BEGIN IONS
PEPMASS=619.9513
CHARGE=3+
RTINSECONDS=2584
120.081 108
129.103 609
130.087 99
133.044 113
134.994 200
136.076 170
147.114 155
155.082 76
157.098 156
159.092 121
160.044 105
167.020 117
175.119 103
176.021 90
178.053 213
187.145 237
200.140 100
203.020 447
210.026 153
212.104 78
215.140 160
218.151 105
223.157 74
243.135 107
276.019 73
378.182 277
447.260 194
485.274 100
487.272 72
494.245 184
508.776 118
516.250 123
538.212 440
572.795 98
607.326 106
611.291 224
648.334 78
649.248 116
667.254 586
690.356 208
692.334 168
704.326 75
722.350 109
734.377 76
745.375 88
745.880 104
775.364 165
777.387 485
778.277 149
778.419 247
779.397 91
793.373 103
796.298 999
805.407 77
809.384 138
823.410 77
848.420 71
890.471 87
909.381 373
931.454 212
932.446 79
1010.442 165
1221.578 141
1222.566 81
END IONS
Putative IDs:
* [+43.0058]-LAKEYEATLEEC[+57.0215]C[+57.0215]AK 85%
Modified residues: carbamylation on the N-terminus, carbamidomethylation on C12 and carbamidomethylation on C13
Formula: C77H124N20O29S2
Intensity explained: 55%
Backbone bonds with an ion: 12 of 14
From protein: Albumin (ALB, P02769)
Taxon: Bos taurus
Order not shown by the fragments: A2-E4
Fragment matches: {"y6": 796.298, "a1": 129.103, "y5": 667.254, "b6": 777.387, "y4": 538.212, "y7": 909.381, "y3": 378.182, "internal TL-CO": 187.145, "b8-H2O": 931.454, "immonium Y": 136.076, "y8": 1010.442, "internal TL": 215.140, "b1": 157.098, "y1": 147.114, "y6-H2O": 778.277, "y5-H2O": 649.248, "immonium C(cam)": 133.044, "b4++": 243.135, "y2": 218.151, "a2": 200.140, "b4": 485.274, "y1-NH3": 130.087, "b8-NH3": 932.446, "b5": 648.334, "b7": 848.420}

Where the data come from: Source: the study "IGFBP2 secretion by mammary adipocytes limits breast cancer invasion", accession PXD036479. The sample was taken from Homo sapiens. Sample details: material: conditioned medium; extract: GFP-trap immunoprecipitation after DTBP cross-linking. The peptides result from digestion with trypsin. The measurements used Q Exactive HF as the mass spectrometer and HCD for fragmentation.